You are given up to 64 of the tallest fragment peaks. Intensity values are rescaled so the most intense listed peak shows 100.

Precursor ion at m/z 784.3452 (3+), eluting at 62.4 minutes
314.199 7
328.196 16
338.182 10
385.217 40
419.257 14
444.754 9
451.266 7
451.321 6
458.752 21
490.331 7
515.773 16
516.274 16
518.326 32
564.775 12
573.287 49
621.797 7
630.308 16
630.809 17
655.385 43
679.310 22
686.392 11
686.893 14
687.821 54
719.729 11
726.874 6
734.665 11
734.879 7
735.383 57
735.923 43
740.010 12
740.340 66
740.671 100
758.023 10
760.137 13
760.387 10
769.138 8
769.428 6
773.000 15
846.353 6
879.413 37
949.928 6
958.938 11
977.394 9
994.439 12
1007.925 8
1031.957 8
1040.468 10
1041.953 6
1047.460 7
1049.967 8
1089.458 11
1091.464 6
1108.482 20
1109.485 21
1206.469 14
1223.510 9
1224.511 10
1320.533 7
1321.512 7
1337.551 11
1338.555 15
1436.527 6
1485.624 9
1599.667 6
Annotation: y2 338.18, y3 451.27, y6 846.35, y7 977.39, y9 1206.47, b1 419.26, b2 518.33, b3 655.39, b3++ 328.20, b4 769.43, b4++ 385.22, b5++ 458.75, b6++ 515.77, b7++ 573.29, b8++ 630.31, b9++ 687.82, y7-H3PO4 879.41, y8-H3PO4 994.44, y9-H3PO4 1108.48, y10-H3PO4 1223.51, y11-H3PO4 1337.55, b7-NH3++ 564.78, b8-NH3++ 621.80, b9-NH3++ 679.31, a2 490.33, b6++ 13C 516.27, b8++ 13C 630.81, y9-H3PO4 13C 1109.49, y10-H3PO4 13C 1224.51, y11-H3PO4 13C 1338.56
Possible peptides: {"[TMTpro]-NVHNFNDNDMS[Phospho]NNLYR": "99%"}
Mods: a TMTpro tag on the N-terminus and phosphorylation on S11; Elemental formula: C89[13C]7H145N28[15N]2O35PS; Monoisotopic mass: 2350.0122 Da; Matched intensity: 52%; Cleavages seen: 12 of 15; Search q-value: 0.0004; Taxon: Plasmodium falciparum; Neutral mass: 2350.014 Da; Order not shown by the fragments: S11-N13, Y15-R16

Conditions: The sample analysed here came from Plasmodium falciparum 3D7. The sample: strain: 3D7; material: schizonts; treatment: compound 2 for 2 h then washout for 15 min; extract: phosphopeptides (SMOAC TiO2 and Fe-NTA), high pH reversed-phase fraction; tmt mix: PKG-GFP control, pkg T695A and pkg T695E lines (rapamycin treated), 3 biological x 2 technical replicates; fraction: 4. Proteolysis was carried out with trypsin. Instrument: Orbitrap Eclipse (fragmentation by CID).